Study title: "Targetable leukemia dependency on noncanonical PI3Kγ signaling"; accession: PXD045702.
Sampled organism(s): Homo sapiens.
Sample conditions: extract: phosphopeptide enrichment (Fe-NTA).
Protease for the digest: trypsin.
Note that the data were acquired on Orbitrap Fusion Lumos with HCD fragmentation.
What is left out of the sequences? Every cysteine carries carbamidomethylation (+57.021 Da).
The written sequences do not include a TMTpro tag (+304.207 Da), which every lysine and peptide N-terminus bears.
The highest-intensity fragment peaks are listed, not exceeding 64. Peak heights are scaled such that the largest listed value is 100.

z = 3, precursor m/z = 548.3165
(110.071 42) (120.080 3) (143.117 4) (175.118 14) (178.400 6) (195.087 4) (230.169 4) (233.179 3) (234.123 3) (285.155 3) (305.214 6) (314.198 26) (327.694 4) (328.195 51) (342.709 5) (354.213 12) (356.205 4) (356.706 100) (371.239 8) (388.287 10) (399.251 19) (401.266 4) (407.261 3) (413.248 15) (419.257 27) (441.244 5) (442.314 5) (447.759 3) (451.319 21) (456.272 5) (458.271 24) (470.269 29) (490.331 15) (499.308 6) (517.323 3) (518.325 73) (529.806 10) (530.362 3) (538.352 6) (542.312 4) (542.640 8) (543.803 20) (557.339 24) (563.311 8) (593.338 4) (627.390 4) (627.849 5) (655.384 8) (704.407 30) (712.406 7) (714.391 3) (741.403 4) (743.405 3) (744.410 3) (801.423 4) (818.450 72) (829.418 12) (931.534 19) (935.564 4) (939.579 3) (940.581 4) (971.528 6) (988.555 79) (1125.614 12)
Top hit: NVHGINFVSPVR, 99%
Modifications: only the fixed ones | Calculated monoisotopic mass: 1641.9276 Da | Share of listed intensity explained: 79% | Bond coverage: 10 of 11 | Organism: Homo sapiens
Labelled peaks: imm H 110.071, imm F 120.080, y1 175.118, internal HG 195.087, internal GIN 285.155, cleaved tag 305.214, b3 2+ 328.195, y3-NH3 354.213, b4 2+ 356.706, y3 371.239, b5 2+ 413.248, b1 419.257, y4-NH3 441.244, y4 458.271, b6 2+ 470.269, a2 490.331, b2 518.325, precursor-H2O 3+ 542.312, precursor-NH3 3+ 542.640, b7 2+ 543.803, y5 557.339, y10 2+ 563.311, b8 2+ 593.338, a3 627.390, b9-H2O 2+ 627.849, b3 655.384, y6 704.407, b4 712.406, y7-NH3 801.423, y7 818.450, y8 931.534, y9-NH3 971.528, y9 988.555, y10 1125.614